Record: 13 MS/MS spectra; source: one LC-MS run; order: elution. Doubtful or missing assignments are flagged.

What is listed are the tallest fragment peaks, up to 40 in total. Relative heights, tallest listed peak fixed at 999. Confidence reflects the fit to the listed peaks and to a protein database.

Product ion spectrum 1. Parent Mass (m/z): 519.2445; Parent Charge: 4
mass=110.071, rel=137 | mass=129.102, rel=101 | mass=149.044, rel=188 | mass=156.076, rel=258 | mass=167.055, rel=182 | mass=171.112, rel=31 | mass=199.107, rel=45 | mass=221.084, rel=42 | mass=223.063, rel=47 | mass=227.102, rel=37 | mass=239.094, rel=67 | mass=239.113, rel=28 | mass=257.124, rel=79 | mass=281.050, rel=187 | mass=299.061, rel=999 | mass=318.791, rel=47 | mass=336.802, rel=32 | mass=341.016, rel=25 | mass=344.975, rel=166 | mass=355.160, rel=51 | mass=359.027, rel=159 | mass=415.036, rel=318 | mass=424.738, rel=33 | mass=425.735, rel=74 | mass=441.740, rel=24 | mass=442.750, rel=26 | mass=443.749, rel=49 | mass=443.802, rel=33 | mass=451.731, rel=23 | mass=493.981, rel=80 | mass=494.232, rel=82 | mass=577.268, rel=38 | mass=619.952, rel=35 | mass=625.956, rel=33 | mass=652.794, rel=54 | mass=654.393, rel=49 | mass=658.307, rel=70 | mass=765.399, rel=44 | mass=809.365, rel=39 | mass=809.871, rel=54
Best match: TPEQWKSHRSYSCQVTH
Certainty: high
Other candidates: -
Peak identities: imm. H at 110.071 | y1 at 156.076 | a2 at 171.112 | b2 at 199.107 | y2-H2O at 239.113 | y2 at 257.124 | y16++++ at 493.981 | y16++++ isotope at 494.232 | y15+++ at 625.956 | y11++ at 652.794 | y16+++ at 658.307 | y13++ at 809.871

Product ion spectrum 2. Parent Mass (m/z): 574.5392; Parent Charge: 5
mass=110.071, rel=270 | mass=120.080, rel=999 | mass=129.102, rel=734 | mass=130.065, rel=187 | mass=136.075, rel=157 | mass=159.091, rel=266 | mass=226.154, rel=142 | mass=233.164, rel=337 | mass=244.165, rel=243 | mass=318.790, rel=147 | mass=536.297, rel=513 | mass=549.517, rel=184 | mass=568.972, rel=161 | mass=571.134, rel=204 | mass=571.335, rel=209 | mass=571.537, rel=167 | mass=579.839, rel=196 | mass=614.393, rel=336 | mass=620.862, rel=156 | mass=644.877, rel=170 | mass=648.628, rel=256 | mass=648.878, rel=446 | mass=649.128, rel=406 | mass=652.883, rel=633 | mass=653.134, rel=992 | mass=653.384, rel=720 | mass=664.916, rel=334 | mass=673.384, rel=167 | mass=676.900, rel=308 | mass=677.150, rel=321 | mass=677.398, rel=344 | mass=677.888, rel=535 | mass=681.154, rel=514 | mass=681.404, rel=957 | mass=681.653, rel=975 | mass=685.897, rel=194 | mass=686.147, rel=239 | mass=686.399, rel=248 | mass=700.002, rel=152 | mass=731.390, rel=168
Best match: FLSKRNPRQINWTVLYRRKHKK
Certainty: low
Other candidates: -
Peak identities: imm. H at 110.071 | imm. F at 120.080 | y1-H2O at 129.102 | imm. Y at 136.075 | imm. W at 159.091 | a2 at 233.164 | precursor-NH3^5 at 571.134 | precursor-NH3^5 isotope at 571.335 | precursor-NH3^5 2nd isotope at 571.537 | y9++ at 614.393 | b10++ at 620.862 | y10++ at 664.916 | b11++ at 677.888

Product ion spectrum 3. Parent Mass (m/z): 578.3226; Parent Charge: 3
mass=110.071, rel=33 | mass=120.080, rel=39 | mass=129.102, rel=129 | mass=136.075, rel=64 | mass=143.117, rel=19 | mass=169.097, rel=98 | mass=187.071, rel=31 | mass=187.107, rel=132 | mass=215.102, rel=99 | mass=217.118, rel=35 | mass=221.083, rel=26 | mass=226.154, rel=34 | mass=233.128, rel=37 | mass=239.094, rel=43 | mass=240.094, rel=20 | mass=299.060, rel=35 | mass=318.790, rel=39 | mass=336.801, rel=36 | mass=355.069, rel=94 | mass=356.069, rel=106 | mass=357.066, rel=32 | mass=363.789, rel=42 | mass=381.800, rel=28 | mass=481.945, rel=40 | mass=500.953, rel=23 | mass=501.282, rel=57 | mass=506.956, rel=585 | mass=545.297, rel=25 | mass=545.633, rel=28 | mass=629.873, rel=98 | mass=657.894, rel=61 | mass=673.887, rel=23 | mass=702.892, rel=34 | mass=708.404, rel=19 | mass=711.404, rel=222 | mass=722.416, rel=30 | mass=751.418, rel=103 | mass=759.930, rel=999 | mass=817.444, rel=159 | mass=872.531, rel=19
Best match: VDPYMRVAAKRLKEG
Certainty: high
Other candidates: -
Peak identities: imm. Y at 136.075 | y2-H2O at 187.071 | a2 at 187.107 | b2 at 215.102 | y13+++ at 506.956 | y14+++ at 545.297 | y14+++ isotope at 545.633 | y11++ at 629.873 | y12-NH3++ at 702.892 | y12++ at 711.404 | y13-NH3++ at 751.418 | y13++ at 759.930 | y14++ at 817.444 | y8 at 872.531

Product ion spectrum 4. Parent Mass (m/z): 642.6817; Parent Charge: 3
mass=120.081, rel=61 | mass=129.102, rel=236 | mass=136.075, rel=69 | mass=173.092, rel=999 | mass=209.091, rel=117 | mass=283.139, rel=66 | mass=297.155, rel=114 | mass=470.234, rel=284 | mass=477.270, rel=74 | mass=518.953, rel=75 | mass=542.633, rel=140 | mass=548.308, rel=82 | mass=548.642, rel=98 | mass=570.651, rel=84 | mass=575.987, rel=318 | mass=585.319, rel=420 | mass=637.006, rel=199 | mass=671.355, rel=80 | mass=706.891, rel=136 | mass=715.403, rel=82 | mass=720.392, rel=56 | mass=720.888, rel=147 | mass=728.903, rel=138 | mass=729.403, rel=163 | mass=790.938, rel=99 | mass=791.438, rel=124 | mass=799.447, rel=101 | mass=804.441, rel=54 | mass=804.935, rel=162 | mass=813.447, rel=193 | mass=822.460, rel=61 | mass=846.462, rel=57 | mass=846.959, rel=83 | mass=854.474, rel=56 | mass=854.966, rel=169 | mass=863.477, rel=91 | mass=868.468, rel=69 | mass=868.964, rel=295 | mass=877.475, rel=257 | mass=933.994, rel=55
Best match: RTPDTIRRFQSVPAQPG
Certainty: high
Other candidates: -
Peak identities: imm. F at 120.081 | y2 at 173.092 | y3-H2O at 283.139 | int. PAQ at 297.155 | b4 at 470.234 | precursor-NH3+++ at 637.006 | b11-NH3++ at 671.355 | b12-H2O++ at 720.392 | b12-NH3++ at 720.888 | y13++ at 728.903 | b12++ at 729.403 | b14-H2O++ at 804.441 | b14-NH3++ at 804.935 | b14++ at 813.447 | b7-H2O at 822.460 | b15-H2O++ at 868.468 | b15-NH3++ at 868.964 | b15++ at 877.475

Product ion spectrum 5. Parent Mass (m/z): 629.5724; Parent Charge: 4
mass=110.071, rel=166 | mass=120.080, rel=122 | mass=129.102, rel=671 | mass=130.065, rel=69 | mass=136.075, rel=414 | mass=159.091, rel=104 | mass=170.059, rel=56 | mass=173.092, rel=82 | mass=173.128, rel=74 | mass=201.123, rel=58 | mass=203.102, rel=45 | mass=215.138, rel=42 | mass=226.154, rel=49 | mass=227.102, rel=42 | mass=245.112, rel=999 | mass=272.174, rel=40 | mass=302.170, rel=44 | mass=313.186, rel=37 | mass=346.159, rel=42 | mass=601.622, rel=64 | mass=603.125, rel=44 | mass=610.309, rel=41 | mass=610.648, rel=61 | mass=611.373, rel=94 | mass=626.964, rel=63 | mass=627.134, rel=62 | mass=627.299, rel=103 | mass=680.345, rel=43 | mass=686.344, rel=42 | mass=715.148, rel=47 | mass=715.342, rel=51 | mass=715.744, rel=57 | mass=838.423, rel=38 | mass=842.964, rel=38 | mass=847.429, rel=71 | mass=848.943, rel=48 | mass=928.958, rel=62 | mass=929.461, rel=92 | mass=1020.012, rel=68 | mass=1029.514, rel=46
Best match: TTKPSKQSNNKYAASSYLSLTPE
Certainty: high
Other candidates: -
Peak identities: imm. Y at 136.075 | int. LS-CO at 173.128 | int. LS at 201.123 | b2 at 203.102 | int. LT at 215.138 | int. KP at 226.154 | y2-H2O at 227.102 | y2 at 245.112 | int. SLT at 302.170 | b3-H2O at 313.186 | y3 at 346.159 | b19+++ at 686.344 | b16-H2O++ at 838.423 | b16++ at 847.429 | b17++ at 928.958 | b17++ isotope at 929.461 | b19-H2O++ at 1020.012

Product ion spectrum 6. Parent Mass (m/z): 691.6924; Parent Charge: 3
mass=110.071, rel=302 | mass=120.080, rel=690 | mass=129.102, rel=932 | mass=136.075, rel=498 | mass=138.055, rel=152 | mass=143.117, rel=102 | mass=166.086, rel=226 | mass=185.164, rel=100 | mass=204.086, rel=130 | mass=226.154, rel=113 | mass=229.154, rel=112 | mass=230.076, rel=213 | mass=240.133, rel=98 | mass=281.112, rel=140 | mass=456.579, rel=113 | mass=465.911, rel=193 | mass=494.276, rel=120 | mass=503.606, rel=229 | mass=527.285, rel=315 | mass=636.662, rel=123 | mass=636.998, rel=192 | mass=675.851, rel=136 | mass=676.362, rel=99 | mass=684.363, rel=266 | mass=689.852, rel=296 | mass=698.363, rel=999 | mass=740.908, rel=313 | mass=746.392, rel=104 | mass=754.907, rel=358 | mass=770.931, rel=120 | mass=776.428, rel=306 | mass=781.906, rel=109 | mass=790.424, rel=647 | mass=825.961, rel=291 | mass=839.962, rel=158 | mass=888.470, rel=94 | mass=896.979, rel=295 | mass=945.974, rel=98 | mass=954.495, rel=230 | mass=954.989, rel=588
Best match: NEKGLFRRGEAHLAVNDF
Certainty: high
Other candidates: -
Peak identities: imm. H at 110.071 | imm. F at 120.080 | y1 at 166.086 | int. ND at 230.076 | y2 at 281.112 | b12-NH3++ at 689.852 | b12++ at 698.363 | b13-NH3++ at 746.392 | b13++ at 754.907 | b14-NH3++ at 781.906 | b14++ at 790.424 | b15++ at 839.962 | b16-NH3++ at 888.470 | b16++ at 896.979 | b17-NH3++ at 945.974 | b17++ at 954.495

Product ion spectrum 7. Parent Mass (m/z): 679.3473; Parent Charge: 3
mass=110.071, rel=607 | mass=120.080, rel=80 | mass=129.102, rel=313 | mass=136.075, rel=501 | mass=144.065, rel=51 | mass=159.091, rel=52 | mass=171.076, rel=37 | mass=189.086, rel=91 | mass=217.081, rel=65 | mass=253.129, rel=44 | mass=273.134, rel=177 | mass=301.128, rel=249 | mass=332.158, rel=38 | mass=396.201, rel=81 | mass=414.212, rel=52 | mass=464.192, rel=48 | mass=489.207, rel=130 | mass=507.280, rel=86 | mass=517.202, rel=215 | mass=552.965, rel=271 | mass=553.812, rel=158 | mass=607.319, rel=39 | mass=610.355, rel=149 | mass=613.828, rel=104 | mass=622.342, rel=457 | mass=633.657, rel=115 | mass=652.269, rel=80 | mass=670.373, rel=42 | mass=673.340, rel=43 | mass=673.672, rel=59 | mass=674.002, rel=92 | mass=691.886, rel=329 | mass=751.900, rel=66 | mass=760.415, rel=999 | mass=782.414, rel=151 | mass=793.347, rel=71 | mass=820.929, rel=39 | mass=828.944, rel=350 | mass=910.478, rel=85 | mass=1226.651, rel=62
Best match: DTYHYLPFSLPHRRPH
Certainty: high
Other candidates: -
Peak identities: imm. H at 110.071 | imm. F at 120.080 | imm. Y at 136.075 | a2 at 189.086 | b2 at 217.081 | y2 at 253.129 | int. YH-CO at 273.134 | int. YH at 301.128 | int. PFS at 332.158 | int. HYL at 414.212 | int. YHY at 464.192 | a4 at 489.207 | b4 at 517.202 | y13+++ at 552.965 | y14+++ at 607.319 | y10-NH3++ at 613.828 | y10++ at 622.342 | y11-NH3++ at 670.373 | precursor-H2O+++ at 673.340 | precursor-NH3+++ at 673.672 | precursor-NH3+++ isotope at 674.002 | y12-NH3++ at 751.900 | y12++ at 760.415 | y6-NH3 at 782.414 | b6 at 793.347 | y13++ at 828.944 | y14++ at 910.478 | y10-NH3 at 1226.651

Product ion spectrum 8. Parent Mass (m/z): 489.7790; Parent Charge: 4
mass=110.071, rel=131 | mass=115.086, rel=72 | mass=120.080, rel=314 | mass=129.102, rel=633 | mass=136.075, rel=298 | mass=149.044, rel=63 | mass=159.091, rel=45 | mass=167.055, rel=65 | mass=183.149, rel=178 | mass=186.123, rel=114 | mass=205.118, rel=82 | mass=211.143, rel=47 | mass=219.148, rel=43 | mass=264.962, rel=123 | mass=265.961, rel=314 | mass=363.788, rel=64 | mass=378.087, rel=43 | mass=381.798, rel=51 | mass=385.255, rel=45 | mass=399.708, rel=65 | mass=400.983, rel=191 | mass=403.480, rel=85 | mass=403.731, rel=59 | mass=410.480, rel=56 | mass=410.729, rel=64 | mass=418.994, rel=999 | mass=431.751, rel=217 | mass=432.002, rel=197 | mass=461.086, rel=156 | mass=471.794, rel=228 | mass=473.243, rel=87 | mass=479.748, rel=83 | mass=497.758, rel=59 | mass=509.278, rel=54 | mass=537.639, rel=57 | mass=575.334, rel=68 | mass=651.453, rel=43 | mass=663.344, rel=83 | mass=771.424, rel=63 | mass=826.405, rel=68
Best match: GKKAYDYFQAKKIPIVS
Certainty: high
Other candidates: -
Peak identities: imm. F at 120.080 | imm. Y at 136.075 | b2 at 186.123 | y2 at 205.118 | b4 at 385.255 | b6 at 663.344 | b13++ at 771.424 | b7 at 826.405

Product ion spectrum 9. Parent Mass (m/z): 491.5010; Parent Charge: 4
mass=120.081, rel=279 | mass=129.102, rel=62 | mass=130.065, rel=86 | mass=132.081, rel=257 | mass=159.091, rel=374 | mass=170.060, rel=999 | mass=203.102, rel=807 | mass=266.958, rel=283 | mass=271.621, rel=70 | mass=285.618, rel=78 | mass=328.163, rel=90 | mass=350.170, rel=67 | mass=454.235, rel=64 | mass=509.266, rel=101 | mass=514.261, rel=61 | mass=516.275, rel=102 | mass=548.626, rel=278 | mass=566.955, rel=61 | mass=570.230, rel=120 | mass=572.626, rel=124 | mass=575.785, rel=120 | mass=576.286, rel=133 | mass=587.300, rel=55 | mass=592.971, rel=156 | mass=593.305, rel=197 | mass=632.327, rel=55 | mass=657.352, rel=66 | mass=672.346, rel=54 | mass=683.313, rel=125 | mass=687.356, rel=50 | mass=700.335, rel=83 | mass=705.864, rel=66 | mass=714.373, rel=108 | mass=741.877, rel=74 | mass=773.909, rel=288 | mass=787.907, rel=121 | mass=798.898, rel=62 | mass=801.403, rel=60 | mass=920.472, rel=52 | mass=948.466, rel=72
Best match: WDRELISERWKNFPS
Certainty: high
Other candidates: -
Peak identities: imm. F at 120.081 | imm. W at 159.091 | y2 at 203.102 | b4-NH3++ at 285.618 | y3 at 350.170 | int. DREL at 514.261 | b4-NH3 at 570.230 | y9++ at 575.785 | y9++ isotope at 576.286 | y14+++ at 592.971 | b9++ at 593.305 | y10++ at 632.327 | a5 at 672.346 | b5-NH3 at 683.313 | b5 at 700.335 | b11-NH3++ at 741.877 | b12-NH3++ at 798.898 | b14-H2O++ at 920.472

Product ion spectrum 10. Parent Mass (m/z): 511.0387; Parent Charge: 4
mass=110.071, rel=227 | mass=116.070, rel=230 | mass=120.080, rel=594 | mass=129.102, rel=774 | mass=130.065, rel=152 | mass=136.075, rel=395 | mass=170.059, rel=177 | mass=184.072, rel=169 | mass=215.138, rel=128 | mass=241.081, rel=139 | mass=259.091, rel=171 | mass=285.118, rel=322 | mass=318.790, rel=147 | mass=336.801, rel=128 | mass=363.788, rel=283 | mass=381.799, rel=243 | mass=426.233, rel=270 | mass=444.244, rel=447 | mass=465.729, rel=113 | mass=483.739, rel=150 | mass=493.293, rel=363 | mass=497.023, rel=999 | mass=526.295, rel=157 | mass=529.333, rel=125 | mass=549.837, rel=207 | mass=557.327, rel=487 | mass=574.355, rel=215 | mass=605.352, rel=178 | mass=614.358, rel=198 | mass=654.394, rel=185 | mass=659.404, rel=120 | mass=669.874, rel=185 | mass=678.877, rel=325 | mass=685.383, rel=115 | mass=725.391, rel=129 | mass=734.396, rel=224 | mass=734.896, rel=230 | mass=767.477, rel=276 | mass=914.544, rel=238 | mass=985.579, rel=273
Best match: KVESLQEEIAFLKKLHE
Certainty: very high
Other candidates: -
Peak identities: imm. H at 110.071 | imm. F at 120.080 | int. EE-H2O at 241.081 | int. EE at 259.091 | y2 at 285.118 | b4-H2O at 426.233 | b4 at 444.244 | y8++ at 493.293 | y4 at 526.295 | a5 at 529.333 | y9++ at 549.837 | b5 at 557.327 | y10-H2O++ at 605.352 | y10++ at 614.358 | y5 at 654.394 | y11-H2O++ at 669.874 | y11++ at 678.877 | b6 at 685.383 | y12-NH3++ at 734.396 | y12-NH3++ isotope at 734.896 | y6 at 767.477 | y7 at 914.544 | y8 at 985.579

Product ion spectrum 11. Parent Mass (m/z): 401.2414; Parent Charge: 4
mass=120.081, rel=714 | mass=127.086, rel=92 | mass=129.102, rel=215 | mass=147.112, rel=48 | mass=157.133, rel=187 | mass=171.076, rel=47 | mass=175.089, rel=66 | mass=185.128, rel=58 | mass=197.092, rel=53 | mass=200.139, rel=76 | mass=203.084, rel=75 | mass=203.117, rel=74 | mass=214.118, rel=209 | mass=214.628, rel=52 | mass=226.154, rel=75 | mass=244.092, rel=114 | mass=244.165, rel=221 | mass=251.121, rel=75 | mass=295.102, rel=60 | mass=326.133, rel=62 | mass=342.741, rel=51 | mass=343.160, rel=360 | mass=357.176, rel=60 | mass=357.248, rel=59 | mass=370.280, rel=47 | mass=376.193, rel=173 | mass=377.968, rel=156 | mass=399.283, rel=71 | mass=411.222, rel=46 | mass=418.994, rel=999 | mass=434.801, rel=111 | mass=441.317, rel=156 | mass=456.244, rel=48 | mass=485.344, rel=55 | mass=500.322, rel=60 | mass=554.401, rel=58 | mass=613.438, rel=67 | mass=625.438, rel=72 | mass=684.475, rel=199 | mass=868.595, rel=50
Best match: VNEIFMAIAKKLPK
Certainty: very high
Other candidates: -
Peak identities: imm. F at 120.081 | y1-H2O at 129.102 | y1 at 147.112 | int. AI-CO at 157.133 | int. MA-CO at 175.089 | int. AI at 185.128 | b2-NH3 at 197.092 | int. AK at 200.139 | int. MA at 203.084 | b2 at 214.118 | y2-H2O at 226.154 | int. NE at 244.092 | y2 at 244.165 | b3-NH3 at 326.133 | y6++ at 342.741 | b3 at 343.160 | int. NEI at 357.176 | y3 at 357.248 | int. KKL at 370.280 | y7++ at 399.283 | y8++ at 434.801 | int. IAKK at 441.317 | b4 at 456.244 | y4 at 485.344 | y9++ at 500.322 | y5 at 613.438 | y6 at 684.475 | y8 at 868.595

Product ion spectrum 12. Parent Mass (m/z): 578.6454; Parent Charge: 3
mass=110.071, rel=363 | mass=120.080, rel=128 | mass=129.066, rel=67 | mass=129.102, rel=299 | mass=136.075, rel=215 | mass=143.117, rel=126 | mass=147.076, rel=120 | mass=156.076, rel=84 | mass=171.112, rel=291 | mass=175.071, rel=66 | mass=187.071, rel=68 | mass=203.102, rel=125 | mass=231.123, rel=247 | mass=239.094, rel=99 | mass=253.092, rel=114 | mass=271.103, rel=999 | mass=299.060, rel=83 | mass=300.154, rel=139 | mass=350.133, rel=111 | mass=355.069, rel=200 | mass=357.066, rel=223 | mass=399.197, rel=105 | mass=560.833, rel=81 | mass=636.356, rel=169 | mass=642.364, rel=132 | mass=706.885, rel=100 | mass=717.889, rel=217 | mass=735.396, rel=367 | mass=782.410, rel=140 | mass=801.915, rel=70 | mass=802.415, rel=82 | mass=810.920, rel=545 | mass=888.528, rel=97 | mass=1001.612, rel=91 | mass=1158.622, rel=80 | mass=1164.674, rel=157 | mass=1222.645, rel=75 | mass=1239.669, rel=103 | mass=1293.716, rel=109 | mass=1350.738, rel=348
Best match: LGEYLFERLTLKHD
Certainty: very high
Other candidates: -
Peak identities: imm. H at 110.071 | imm. F at 120.080 | imm. Y at 136.075 | a2 at 143.117 | b2 at 171.112 | int. GE at 187.071 | y2-H2O at 253.092 | y2 at 271.103 | b3 at 300.154 | int. GEY at 350.133 | y3 at 399.197 | y10++ at 636.356 | y11++ at 717.889 | y12++ at 782.410 | y13-H2O++ at 801.915 | y13-H2O++ isotope at 802.415 | y13++ at 810.920 | y9 at 1158.622 | b10 at 1222.645

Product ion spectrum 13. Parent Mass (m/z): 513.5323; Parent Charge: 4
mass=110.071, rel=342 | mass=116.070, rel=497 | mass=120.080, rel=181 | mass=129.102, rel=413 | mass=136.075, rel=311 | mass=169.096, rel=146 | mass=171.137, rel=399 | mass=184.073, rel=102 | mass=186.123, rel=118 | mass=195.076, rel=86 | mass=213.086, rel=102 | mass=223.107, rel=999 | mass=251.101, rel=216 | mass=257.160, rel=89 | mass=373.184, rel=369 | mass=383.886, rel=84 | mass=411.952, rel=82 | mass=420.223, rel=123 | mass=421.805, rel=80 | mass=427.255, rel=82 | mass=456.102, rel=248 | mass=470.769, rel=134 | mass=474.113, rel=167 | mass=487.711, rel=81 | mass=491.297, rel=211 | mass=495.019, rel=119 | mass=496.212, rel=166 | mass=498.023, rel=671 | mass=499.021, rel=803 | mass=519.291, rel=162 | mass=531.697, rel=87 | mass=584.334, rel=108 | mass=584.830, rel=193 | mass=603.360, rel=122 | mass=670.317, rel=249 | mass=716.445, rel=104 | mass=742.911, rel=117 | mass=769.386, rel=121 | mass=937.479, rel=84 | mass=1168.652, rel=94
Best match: SYAGKYVPAIAHLIHSLNP
Certainty: high
Other candidates: -
Peak identities: imm. H at 110.071 | y1 at 116.070 | imm. Y at 136.075 | int. PA at 169.096 | int. GK at 186.123 | y2-NH3 at 213.086 | a2 at 223.107 | b2 at 251.101 | int. AGK at 257.160 | b12+++ at 420.223 | y11-H2O++ at 584.334 | y11-NH3++ at 584.830 | int. PAIAHL at 603.360 | b6 at 670.317 | b14++ at 742.911 | b7 at 769.386 | b9 at 937.479 | y11-NH3 at 1168.652

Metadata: The biological material was derived from Homo sapiens. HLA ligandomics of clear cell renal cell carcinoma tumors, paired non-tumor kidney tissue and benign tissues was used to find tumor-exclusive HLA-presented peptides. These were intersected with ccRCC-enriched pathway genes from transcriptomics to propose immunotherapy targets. Experimental condition: material: tumor tissue; clinical group: clear cell renal cell carcinoma; extract: HLA class II peptides (Tü39 and L243 immunoprecipitation). Enzyme: none (no digestion step). Spectra from LTQ Orbitrap, fragmentation method HCD.